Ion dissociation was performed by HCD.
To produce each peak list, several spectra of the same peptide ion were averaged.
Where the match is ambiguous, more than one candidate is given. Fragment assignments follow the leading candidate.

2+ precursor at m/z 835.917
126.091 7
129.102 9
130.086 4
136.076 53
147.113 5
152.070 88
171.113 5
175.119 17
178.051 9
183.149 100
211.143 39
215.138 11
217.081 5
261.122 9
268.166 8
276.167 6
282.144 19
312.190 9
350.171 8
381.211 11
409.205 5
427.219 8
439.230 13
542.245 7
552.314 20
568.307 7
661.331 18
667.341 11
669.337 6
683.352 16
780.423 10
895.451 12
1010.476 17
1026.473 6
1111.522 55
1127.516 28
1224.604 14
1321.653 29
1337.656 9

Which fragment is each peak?
136.076: Imm-Y | 175.119: y1 | 276.167: y2 | 312.190: int(PIT) | 350.171: b3 | 427.219: int(PITD) | 439.230: y3 | 542.245: int(PITDD) | 552.314: y4 | 667.341: y5 | 780.423: y6 | 895.451: y7 | 1010.476: y8 | 1111.522: y9 | 1224.604: y10 | 1321.653: y11

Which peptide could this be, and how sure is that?
L(ox)GYPITDDLDIYTR
Match confidence: 99%
Other contenders: none